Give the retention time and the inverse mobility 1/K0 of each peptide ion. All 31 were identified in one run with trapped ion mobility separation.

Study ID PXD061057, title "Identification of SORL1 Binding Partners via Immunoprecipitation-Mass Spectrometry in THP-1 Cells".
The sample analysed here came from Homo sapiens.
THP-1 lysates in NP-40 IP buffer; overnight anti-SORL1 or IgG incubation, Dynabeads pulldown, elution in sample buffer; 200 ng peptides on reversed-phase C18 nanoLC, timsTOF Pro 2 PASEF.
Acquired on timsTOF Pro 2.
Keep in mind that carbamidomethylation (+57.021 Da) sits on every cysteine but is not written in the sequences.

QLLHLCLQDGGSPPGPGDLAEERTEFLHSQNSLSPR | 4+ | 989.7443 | 55.0 min | 0.948
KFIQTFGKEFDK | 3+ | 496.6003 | 31.3 min | 0.778
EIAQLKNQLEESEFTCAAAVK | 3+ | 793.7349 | 47.7 min | 0.927
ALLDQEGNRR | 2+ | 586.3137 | 15.9 min | 0.872
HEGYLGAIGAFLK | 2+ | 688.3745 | 55.4 min | 0.988
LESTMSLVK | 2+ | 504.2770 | 32.0 min | 0.822
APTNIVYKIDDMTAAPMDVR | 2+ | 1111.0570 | 54.1 min | 1.207
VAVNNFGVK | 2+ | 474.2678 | 28.2 min | 0.795
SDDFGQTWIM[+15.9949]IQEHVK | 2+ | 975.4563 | 53.0 min | 1.178
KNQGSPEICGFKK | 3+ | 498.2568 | 16.0 min | 0.791
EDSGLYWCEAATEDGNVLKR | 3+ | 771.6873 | 48.6 min | 0.968
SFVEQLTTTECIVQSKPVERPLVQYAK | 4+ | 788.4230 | 53.8 min | 0.987
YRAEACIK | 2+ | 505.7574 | 13.2 min | 0.834
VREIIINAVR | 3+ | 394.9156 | 30.5 min | 0.735
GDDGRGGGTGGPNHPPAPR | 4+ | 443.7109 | 12.6 min | 0.767
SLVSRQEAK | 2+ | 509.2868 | 9.0 min | 0.847
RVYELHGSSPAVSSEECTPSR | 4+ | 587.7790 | 25.1 min | 0.887
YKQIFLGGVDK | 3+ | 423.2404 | 32.5 min | 0.741
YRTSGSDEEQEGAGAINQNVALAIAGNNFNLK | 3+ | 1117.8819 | 56.5 min | 1.072
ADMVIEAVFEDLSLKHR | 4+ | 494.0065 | 64.5 min | 0.764
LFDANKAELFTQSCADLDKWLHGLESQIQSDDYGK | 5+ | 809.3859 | 66.8 min | 0.970
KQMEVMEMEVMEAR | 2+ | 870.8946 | 42.6 min | 1.066
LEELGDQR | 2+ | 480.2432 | 19.6 min | 0.803
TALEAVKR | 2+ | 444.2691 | 13.3 min | 0.790
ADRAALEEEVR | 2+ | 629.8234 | 20.7 min | 0.926
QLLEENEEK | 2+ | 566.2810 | 20.2 min | 0.910
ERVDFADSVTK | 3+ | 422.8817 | 26.6 min | 0.708
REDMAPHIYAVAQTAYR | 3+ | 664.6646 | 37.3 min | 0.857
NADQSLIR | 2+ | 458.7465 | 19.5 min | 0.784
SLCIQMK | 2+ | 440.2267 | 28.5 min | 0.793
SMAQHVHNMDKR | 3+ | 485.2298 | 3.1 min | 0.755